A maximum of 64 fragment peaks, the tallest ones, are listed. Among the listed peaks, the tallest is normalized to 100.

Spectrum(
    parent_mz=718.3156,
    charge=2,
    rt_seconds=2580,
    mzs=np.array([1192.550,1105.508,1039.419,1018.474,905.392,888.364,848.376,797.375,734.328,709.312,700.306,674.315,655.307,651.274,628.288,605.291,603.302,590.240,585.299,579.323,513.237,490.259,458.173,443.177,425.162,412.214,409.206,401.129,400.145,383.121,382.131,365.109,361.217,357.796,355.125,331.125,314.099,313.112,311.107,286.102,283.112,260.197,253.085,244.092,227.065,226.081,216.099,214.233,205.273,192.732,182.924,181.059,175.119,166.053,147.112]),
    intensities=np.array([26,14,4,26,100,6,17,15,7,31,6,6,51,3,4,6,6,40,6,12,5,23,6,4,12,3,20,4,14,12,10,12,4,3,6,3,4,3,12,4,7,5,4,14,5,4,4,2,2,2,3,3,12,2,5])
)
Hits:
1. QDSSIGNEDESVR (prob. 0.99)
Mods: none | Monoisotopic mass: 1434.6223 Da | Matched intensity: 53% | Bonds covered: 10 of 12 | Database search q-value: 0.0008 | Taxon: Rattus norvegicus | Stretches of unproven order: Q1-D2, S11-V12
Annotation: 175.119 is y1 | 361.217 is y3 | 490.259 is y4 | 605.291 is y5 | 734.328 is y6 | 848.376 is y7 | 905.392 is y8 | 1018.474 is y9 | 1105.508 is y10 | 1192.550 is y11 | 244.092 is b2 | 331.125 is b3 | 888.364 is y8-NH3 | 226.081 is b2-H2O | 227.065 is b2-NH3 | 313.112 is b3-H2O | 314.099 is b3-NH3 | 400.145 is b4-H2O | 401.129 is b4-NH3 | 513.237 is b5-H2O | 216.099 is a2 | 709.312 is parent-H2O++

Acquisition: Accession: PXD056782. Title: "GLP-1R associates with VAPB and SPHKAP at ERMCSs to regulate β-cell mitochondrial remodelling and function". This sample is of Rattus norvegicus origin. The sample: material: beta cell line (insulinoma cells); extract: anti-FLAG co-immunoprecipitate, on-bead tryptic digest. Proteins were proteolysed with trypsin. Instrument: Q Exactive (fragmentation by HCD).